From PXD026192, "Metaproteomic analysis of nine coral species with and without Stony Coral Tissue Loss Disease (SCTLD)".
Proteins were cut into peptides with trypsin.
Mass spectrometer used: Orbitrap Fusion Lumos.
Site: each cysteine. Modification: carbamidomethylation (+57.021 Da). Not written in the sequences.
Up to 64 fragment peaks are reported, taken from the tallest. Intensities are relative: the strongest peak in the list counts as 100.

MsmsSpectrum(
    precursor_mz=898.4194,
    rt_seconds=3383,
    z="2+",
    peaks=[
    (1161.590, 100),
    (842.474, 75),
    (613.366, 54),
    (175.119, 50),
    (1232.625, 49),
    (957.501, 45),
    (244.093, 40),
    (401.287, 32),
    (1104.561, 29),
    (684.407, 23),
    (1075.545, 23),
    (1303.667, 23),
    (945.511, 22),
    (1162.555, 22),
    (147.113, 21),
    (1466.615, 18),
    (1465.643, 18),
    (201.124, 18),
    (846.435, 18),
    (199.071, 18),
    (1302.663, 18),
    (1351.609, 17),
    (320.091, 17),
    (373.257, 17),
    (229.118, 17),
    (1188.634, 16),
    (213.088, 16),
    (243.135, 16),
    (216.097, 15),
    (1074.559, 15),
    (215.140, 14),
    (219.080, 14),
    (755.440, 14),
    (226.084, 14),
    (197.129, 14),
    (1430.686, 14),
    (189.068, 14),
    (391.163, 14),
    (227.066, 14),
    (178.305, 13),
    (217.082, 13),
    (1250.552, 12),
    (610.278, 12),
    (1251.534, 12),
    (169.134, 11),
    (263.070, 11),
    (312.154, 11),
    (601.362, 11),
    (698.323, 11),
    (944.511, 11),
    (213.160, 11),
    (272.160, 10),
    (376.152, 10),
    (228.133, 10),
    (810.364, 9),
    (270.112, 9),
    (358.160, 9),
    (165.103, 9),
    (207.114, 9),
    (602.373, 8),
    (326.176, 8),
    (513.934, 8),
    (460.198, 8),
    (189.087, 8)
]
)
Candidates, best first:
1. GMLDM[Oxidation]AGFDSAAPDIIR	98%
Mods: oxidation on M5
Elemental formula: C76H122N20O26S2
Matched intensity: 42%
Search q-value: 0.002
Precursor neutral mass: 1794.824 Da
Residues whose order the peaks leave open: G1-M2, L3-M5, P13-D14
Annotation: 175.12 (y1), 189.07 (b2), 376.15 (int. LDM[Oxidation]), 391.16 (int. AGFD), 401.29 (y3), 613.37 (y5), 684.41 (y6), 755.44 (y7), 842.47 (y8), 957.50 (y9), 1104.56 (y10), 1161.59 (y11), 1232.63 (y12), 1430.69 (y14-CH4SO)